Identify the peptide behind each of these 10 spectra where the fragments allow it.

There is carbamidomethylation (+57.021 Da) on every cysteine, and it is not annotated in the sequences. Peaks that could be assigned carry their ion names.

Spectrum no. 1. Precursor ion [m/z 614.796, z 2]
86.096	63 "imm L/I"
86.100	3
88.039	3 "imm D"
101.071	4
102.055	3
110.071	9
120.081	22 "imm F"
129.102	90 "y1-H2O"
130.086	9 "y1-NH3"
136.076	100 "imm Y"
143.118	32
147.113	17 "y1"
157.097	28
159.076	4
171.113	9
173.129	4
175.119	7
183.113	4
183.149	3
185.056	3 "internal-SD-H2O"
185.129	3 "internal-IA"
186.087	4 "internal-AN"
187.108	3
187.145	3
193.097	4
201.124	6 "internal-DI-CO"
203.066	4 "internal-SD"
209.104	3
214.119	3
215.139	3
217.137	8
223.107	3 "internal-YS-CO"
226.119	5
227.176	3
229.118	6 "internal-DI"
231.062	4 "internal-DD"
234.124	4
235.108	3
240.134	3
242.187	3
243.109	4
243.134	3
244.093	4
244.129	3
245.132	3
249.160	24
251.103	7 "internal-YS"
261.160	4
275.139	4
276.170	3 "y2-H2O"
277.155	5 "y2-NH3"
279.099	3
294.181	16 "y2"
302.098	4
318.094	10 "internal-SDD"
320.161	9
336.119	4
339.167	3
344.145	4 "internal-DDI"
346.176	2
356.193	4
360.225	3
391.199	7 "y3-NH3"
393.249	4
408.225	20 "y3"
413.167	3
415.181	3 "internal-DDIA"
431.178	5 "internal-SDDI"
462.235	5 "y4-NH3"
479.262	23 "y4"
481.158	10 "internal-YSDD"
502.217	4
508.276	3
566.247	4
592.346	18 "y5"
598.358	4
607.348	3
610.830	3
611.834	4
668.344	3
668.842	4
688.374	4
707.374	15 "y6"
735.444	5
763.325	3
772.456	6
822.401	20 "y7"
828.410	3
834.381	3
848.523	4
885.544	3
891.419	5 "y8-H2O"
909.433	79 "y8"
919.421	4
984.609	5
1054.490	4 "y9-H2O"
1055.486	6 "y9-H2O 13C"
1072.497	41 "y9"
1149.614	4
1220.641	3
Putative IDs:
#1 (ac)-LYSDDIANFK via the M+1 peak, 0.90
Modifications: acetylation on the N-terminus; Formula: C56H82N12O19

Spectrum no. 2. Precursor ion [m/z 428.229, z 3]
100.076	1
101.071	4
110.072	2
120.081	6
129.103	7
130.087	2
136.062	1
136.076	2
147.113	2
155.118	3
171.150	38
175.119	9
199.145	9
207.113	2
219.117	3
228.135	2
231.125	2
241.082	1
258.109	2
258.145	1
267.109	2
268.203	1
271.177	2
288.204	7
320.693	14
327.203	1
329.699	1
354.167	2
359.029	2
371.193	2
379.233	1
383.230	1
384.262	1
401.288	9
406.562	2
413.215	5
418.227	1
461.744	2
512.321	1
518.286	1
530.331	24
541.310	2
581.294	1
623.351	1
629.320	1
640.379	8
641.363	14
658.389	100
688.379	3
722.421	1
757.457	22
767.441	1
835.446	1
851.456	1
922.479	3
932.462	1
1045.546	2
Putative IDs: no peptide assigned

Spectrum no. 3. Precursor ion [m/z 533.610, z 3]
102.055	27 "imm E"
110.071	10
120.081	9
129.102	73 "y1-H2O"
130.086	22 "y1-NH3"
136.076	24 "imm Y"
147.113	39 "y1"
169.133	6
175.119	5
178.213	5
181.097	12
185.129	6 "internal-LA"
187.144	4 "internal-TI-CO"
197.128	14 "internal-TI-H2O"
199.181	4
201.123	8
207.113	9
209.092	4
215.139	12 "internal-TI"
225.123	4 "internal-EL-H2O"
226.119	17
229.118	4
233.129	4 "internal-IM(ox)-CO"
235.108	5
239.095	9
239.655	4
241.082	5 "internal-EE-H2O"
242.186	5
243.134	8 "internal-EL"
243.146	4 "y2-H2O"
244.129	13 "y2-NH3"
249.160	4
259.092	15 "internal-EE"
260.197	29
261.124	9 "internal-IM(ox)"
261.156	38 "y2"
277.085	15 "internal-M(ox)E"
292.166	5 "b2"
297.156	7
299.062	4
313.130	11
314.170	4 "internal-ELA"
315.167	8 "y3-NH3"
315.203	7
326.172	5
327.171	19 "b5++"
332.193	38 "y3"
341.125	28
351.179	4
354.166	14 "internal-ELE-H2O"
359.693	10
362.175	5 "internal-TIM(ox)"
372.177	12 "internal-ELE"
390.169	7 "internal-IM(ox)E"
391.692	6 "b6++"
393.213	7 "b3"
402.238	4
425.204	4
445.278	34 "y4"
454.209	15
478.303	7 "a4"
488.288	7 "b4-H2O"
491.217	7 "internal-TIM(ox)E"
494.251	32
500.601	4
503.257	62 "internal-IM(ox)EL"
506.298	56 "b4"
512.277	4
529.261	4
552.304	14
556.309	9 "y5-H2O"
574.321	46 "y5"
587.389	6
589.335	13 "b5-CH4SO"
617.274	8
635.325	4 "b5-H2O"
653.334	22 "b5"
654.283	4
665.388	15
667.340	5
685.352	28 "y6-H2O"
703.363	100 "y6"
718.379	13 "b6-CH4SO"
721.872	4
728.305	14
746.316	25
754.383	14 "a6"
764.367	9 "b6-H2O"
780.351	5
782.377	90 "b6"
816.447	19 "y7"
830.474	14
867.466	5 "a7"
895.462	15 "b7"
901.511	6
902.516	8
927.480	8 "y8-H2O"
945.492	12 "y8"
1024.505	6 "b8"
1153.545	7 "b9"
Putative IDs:
#1 KYTIM(ox)ELEELANK via the M+1 peak, 0.99
Modifications: oxidation on M5; Formula: C70H116N16O24S

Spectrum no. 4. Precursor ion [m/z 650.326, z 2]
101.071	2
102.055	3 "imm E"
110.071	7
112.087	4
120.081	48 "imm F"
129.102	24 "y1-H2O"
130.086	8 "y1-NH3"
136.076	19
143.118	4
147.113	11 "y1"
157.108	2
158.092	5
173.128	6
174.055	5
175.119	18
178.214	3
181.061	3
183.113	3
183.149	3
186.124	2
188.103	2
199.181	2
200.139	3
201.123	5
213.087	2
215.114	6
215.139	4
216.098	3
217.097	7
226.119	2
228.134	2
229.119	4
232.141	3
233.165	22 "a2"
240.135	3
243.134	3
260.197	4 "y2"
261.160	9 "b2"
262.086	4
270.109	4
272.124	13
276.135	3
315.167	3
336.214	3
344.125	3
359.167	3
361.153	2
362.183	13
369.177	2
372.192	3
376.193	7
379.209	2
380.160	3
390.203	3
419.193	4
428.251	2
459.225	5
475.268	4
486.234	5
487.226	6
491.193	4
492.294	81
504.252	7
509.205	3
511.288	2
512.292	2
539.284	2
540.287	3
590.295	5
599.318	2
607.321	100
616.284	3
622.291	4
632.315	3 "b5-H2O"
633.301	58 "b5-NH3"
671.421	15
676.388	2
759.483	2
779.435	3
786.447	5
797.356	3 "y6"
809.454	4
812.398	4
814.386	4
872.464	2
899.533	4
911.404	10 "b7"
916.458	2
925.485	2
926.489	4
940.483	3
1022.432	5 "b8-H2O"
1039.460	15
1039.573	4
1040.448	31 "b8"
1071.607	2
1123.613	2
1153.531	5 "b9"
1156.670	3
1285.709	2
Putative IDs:
#1 LFKNM(ox)NM(ox)ELK, 0.99
Modifications: oxidation on M5 and oxidation on M7; Formula: C56H94N14O17S2

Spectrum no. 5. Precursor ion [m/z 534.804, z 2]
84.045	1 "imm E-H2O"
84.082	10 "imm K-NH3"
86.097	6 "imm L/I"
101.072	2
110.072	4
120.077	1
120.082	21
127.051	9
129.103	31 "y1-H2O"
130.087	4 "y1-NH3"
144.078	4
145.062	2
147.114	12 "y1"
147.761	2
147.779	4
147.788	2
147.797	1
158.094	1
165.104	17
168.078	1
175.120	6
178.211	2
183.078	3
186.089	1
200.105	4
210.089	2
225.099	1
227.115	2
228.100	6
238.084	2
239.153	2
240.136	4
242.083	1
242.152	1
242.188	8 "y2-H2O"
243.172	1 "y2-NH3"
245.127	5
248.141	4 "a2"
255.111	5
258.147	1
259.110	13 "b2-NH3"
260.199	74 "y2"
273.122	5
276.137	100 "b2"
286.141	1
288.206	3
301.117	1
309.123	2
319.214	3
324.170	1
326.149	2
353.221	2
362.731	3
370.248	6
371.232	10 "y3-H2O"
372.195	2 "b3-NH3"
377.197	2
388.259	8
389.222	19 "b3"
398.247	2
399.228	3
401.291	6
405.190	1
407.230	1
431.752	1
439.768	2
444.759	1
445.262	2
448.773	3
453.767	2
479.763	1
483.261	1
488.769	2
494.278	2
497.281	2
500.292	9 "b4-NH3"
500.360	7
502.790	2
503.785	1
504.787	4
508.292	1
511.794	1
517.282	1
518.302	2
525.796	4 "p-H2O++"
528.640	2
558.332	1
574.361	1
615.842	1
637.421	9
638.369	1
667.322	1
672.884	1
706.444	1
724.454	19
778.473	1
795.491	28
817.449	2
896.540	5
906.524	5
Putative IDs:
#1 KM(ox)IKYEIK, 0.90
Modifications: oxidation on M2; Formula: C49H85N11O13S

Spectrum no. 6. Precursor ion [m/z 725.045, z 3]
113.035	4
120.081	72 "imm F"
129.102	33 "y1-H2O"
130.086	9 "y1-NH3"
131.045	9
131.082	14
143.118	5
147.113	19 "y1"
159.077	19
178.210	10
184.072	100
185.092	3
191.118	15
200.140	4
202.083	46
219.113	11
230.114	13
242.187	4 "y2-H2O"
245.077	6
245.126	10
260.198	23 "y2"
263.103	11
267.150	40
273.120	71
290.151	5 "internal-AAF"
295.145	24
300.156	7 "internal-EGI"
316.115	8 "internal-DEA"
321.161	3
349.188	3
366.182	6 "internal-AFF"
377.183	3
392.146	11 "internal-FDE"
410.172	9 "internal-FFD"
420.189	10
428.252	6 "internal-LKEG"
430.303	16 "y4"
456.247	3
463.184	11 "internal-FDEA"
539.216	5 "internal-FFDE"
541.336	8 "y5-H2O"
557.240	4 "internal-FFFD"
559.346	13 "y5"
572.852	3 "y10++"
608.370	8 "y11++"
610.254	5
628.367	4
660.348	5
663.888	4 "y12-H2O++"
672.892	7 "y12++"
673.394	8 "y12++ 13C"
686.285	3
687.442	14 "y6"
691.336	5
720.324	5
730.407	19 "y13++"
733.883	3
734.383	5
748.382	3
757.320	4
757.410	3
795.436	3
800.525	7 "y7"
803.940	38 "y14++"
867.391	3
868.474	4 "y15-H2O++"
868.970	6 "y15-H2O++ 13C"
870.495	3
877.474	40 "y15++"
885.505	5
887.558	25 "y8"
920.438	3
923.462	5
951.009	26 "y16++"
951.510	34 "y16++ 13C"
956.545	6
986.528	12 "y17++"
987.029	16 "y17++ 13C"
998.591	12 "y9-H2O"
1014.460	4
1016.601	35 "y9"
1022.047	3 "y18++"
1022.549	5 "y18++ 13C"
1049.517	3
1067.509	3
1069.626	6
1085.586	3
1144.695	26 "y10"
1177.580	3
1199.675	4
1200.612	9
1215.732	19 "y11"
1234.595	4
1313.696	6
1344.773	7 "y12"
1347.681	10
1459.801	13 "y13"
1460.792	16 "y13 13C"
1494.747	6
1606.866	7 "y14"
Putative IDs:
#1 (ac)-SAAFFFDEAKESLKEGIIK via the M+1 peak, 0.99
Modifications: acetylation on the N-terminus; Formula: C101H154N22O31

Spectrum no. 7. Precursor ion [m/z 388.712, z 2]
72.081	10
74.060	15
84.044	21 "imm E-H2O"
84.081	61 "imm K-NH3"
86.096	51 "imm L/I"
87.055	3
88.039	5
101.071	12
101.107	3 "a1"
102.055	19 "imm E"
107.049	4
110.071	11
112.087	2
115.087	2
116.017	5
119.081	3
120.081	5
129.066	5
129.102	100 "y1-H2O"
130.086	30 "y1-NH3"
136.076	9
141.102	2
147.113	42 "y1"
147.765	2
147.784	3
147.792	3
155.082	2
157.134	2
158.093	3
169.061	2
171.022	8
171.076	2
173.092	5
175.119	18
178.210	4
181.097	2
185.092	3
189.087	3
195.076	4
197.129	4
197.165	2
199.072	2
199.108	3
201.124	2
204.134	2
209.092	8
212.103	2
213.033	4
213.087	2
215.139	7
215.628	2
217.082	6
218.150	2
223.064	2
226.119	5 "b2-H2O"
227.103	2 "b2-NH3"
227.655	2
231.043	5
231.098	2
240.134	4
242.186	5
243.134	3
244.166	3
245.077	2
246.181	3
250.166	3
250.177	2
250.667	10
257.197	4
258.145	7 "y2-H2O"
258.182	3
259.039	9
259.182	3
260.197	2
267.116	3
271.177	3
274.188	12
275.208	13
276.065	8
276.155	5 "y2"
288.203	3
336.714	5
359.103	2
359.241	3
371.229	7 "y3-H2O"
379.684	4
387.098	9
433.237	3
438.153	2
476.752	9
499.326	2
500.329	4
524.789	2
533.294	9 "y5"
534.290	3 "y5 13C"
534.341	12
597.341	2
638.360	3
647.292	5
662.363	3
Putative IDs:
#1 KN(deam)SGLEK, 0.99
Modifications: deamidation on N2; Formula: C32H57N9O13

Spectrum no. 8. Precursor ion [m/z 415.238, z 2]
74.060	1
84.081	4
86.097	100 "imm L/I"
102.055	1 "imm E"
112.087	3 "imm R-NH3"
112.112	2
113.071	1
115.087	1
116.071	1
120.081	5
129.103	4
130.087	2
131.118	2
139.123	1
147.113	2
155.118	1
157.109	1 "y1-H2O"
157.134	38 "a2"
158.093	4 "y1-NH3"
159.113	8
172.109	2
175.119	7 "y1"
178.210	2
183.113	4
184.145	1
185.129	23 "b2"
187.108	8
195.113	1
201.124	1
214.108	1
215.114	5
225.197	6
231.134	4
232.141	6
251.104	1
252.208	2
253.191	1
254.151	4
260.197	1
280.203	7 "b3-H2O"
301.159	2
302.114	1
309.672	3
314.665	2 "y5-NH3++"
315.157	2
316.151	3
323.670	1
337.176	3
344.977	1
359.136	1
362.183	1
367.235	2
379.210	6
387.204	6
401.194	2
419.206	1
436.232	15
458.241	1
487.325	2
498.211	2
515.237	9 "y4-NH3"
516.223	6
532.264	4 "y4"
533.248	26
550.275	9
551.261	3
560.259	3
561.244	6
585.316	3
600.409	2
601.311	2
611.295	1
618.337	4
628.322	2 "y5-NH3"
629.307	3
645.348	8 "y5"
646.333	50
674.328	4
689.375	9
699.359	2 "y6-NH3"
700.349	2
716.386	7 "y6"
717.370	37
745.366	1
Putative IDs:
#1 IAILN(deam)ER, 0.90
Modifications: deamidation on N5; Formula: C36H64N10O12

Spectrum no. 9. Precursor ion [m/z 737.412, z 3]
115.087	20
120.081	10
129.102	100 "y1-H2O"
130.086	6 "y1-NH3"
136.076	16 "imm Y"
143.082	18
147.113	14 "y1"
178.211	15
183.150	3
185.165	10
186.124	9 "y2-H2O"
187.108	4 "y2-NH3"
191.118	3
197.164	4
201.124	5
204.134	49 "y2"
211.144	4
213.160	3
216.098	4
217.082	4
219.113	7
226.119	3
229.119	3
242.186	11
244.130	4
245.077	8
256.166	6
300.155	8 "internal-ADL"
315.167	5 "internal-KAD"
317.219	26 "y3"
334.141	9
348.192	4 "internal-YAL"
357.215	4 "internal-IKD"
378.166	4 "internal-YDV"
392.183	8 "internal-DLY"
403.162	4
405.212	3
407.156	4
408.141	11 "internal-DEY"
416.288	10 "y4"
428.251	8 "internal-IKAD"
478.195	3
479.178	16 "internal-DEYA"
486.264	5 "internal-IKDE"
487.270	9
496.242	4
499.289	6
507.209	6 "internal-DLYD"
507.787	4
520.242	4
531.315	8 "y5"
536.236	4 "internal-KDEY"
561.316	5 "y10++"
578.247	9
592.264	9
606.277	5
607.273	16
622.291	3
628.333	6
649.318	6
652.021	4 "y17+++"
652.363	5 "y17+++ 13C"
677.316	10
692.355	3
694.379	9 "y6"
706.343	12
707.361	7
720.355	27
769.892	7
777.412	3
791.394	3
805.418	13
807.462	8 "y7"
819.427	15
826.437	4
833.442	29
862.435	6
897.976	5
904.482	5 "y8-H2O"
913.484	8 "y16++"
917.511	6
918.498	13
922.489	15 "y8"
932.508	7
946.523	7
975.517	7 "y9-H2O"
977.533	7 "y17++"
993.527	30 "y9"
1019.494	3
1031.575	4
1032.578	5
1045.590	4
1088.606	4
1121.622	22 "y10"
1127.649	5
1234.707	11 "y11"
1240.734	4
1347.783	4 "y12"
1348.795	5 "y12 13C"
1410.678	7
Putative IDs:
#1 (ac)-VIKDEYALIKADLYDVIGK via the M+2 peak, 0.99
Modifications: acetylation on the N-terminus; Formula: C103H166N22O31

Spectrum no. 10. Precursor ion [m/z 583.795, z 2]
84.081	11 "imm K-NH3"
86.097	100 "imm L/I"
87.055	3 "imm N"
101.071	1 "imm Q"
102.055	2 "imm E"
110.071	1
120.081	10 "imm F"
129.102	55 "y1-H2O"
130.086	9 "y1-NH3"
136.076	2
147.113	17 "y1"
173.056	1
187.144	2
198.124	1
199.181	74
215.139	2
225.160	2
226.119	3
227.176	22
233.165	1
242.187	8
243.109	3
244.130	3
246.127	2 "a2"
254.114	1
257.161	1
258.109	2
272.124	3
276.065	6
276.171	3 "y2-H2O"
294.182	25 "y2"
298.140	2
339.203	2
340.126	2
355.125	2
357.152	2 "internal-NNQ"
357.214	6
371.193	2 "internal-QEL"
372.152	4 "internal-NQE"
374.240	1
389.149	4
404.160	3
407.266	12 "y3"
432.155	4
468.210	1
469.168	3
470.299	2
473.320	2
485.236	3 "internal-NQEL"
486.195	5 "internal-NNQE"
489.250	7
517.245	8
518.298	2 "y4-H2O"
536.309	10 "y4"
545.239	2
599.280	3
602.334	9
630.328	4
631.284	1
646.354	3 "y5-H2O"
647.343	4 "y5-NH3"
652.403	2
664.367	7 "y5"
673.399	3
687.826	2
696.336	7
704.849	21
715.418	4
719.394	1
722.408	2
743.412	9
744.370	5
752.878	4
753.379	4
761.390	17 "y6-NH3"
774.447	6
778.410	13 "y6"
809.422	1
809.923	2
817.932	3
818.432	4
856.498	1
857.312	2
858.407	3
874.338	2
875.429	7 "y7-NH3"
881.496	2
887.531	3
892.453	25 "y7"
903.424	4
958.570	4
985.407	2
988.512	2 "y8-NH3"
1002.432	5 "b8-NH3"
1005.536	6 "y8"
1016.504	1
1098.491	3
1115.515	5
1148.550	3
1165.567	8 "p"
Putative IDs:
#1 CINNQELFK via the M+1 peak, 0.90
Modifications: only the fixed ones; Formula: C50H80N14O16S

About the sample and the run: Sample origin: Borreliella burgdorferi. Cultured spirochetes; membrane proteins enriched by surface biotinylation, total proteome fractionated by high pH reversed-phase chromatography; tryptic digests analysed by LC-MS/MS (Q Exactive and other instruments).